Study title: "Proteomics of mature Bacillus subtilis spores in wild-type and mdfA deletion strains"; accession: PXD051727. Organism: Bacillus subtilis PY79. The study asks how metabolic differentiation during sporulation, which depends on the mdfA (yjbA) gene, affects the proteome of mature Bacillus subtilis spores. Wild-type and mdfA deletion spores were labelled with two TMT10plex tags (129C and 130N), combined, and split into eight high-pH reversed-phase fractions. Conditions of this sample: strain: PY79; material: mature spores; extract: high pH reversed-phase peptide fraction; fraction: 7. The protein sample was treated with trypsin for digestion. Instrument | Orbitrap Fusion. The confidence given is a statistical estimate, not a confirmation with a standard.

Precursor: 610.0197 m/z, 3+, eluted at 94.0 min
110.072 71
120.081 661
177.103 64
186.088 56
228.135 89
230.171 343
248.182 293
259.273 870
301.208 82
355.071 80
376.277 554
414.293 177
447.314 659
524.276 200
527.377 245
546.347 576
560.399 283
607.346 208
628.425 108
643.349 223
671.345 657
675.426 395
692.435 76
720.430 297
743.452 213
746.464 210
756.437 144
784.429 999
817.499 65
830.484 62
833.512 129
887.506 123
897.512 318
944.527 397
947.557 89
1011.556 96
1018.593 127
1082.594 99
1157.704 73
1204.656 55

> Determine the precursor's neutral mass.
Take the m/z, subtract 1.00728, multiply what remains by 3, and you get 1827.037 Da.

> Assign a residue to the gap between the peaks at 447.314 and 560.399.
Taking the difference yields 113.085, in agreement with leucine or isoleucine (L/I), residue mass 113.084.

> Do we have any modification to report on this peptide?
Yes, as follows: a TMT 6/10/11-plex tag on the N-terminus, oxidation on M1 and a TMT 6/10/11-plex tag on K12.

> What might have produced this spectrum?
[TMT6plex]-M[Oxidation]FFIINAADLAK[TMT6plex]
Reliability: 0.99
Not ruled out: nothing close

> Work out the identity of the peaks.
376.277 -> y1, 447.314 -> y2, 560.399 -> y3, 675.426 -> y4, 746.464 -> y5, 817.499 -> y6, 1157.704 -> y9, 524.276 -> b2, 671.345 -> b3, 784.429 -> b4, 897.512 -> b5, 1011.556 -> b6, 1082.594 -> b7, 607.346 -> b3-CH4SO, 720.430 -> b4-CH4SO, 833.512 -> b5-CH4SO, 947.557 -> b6-CH4SO, 1018.593 -> b7-CH4SO, 1204.656 -> b9-CH4SO, 643.349 -> a3, 756.437 -> a4, 186.088 -> int(NA), 228.135 -> int(IN), 120.081 -> imm(F), 230.171 -> tag ion